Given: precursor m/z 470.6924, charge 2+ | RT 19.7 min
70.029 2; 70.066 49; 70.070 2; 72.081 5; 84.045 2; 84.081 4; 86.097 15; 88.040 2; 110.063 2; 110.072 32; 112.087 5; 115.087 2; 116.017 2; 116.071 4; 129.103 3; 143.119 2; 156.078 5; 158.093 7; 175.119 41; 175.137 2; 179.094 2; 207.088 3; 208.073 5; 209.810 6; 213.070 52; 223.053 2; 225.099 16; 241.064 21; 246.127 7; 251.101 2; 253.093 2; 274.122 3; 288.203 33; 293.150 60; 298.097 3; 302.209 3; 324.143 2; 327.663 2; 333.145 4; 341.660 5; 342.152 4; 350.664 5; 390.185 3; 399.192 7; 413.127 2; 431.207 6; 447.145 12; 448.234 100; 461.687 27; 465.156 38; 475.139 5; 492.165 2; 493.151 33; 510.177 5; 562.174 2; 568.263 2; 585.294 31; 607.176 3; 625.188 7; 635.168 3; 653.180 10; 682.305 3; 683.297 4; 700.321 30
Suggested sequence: C[+57.0215]TC[+57.0215]AC[+57.0215]IR, 0.50 / none of these, 0.50
Precursor neutral mass: 939.370 Da
Labelled peaks: 86.097 -> imm L/I | 112.087 -> imm R-NH3 | 158.093 -> y1-NH3 | 175.119 -> y1 | 288.203 -> y2 | 431.207 -> y3-NH3 | 448.234 -> y3 | 461.687 -> parent-H2O^2 | 465.156 -> a4 | 475.139 -> b4-H2O | 493.151 -> b4 | 625.188 -> a5 | 635.168 -> b5-H2O | 653.180 -> b5

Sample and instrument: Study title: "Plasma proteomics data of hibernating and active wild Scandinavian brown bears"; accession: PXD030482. Material from Ursus arctos arctos was analysed. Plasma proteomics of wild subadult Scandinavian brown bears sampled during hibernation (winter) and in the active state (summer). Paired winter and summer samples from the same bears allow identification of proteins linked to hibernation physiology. Recorded for this sample: material: blood plasma (EDTA); extract: 50K MWCO filter permeate. The proteins had been digested by trypsin. Acquisition: HCD on Q Exactive HF.